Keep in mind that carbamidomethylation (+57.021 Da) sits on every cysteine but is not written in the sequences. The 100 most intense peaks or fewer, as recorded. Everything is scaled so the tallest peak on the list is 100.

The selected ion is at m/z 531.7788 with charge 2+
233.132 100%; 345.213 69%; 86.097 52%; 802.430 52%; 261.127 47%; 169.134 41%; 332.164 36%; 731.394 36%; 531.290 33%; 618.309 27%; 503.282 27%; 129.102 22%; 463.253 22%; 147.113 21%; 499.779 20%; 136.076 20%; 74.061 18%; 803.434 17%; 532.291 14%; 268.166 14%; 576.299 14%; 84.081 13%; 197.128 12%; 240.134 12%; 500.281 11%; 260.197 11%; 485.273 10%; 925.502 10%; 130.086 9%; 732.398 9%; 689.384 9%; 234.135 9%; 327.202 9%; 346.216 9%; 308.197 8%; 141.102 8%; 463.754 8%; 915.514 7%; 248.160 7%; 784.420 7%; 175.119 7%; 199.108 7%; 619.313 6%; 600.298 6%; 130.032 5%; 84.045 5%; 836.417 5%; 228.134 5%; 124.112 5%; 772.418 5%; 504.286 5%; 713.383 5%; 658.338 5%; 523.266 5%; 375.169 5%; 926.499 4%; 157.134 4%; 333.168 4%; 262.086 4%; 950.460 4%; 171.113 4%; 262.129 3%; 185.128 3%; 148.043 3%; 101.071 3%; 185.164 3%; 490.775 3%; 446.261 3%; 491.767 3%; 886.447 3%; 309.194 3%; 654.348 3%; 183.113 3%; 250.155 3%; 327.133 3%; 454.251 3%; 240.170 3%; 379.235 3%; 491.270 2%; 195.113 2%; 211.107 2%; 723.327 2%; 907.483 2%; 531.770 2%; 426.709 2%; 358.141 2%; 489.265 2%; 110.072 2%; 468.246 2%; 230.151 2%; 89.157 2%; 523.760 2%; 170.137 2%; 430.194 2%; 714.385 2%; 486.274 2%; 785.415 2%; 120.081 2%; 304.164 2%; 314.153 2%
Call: M(ox)LALDGTPTK (very strong)
PTMs: oxidation on M1
Theoretical neutral mass: 1061.5427 Da
Cleavages seen: 9 of 9
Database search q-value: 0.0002
Protein's organism: Segatella baroniae
Measured neutral mass: 1061.543 Da
Peaks accounted for: 74.061 -> immonium T, 84.081 -> immonium K-NH3, 86.097 -> immonium L/I, 129.102 -> y1-H2O+, 130.086 -> y1-NH3+, 147.113 -> y1+, 157.134 -> LA-CO internal, 171.113 -> TP-CO internal, 185.128 -> LA internal, 197.128 -> b2-CH4SO+, 199.108 -> TP internal, 230.151 -> y2-H2O+, 233.132 -> a2+, 234.135 -> a2+ isotope, 248.160 -> y2+, 261.127 -> b2+, 262.129 -> b2+ isotope, 268.166 -> b3-CH4SO+, 314.153 -> b3-H2O+, 327.202 -> y3-H2O+, 332.164 -> b3+, 333.168 -> b3+ isotope, 345.213 -> y3+, 346.216 -> y3+ isotope, 446.261 -> y4+, 485.273 -> y5-H2O+, 486.274 -> y5-H2O+ isotope, 499.779 -> parent-CH4SO++, 500.281 -> parent-CH4SO++ isotope, 503.282 -> y5+, 504.286 -> y5+ isotope, 523.266 -> parent-NH3++, 600.298 -> y6-H2O+, 618.309 -> y6+, 619.313 -> y6+ isotope, 654.348 -> b7-CH4SO+, 713.383 -> y7-H2O+, 714.385 -> y7-H2O+ isotope, 731.394 -> y7+, 732.398 -> y7+ isotope, 784.420 -> y8-H2O+, 802.430 -> y8+, 803.434 -> y8+ isotope, 915.514 -> y9+
Likely co-fragmented peptide: INM(ox)ISNDLK (2+, m/z 532.27): 228.134 -> b2+, 260.197 -> y2+, 375.169 -> b3+, 489.265 -> y4+, 576.299 -> y5+, 689.384 -> y6+, 836.417 -> y7+, 950.460 -> y8+

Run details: This one is from Segatella baroniae B14. Sample conditions: strain: B14; material: cells; medium: M2-B. Proteins were cut into peptides with trypsin. For these measurements the instrument was Q Exactive HF and fragmentation was done by HCD.